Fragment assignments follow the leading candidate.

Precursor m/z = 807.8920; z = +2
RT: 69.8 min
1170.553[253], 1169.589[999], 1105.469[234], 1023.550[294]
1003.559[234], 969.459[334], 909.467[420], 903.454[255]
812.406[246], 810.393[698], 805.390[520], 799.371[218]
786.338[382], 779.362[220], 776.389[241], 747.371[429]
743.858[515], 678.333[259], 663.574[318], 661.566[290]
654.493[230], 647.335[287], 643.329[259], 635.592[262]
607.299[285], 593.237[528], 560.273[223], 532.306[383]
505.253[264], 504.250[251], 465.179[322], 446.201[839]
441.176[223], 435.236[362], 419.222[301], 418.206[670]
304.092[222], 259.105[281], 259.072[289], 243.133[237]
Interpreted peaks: 418.206 = a5+; 419.222 = y4+; 446.201 = b5+; 465.179 = internal M[Oxidation]GIM[Oxidation]; 532.306 = y5+; 593.237 = b6+; 647.335 = y6+; 743.858 = y13++; 799.371 = precursor-NH3++; 805.390 = b8+; 810.393 = y7+; 909.467 = y8+; 1169.589 = y10+
Suggested sequence: GAM[Oxidation]GIM[Oxidation]LVYDITNGK
Est. probability: 0.99
Other contenders: none found
Elemental formula: C69H115N17O23S2
Calculated mass: 1613.7793 Da
Precursor error: -6.1 ppm
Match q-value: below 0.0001
Taxon: Bos taurus
Order not fixed by the main ion series: G1-A2, M3-I5, T12-K15

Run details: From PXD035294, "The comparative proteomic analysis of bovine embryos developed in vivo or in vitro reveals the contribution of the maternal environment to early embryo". Sampled organism(s): Bos taurus. Proteins were digested with trypsin. MS/MS acquired on timsTOF.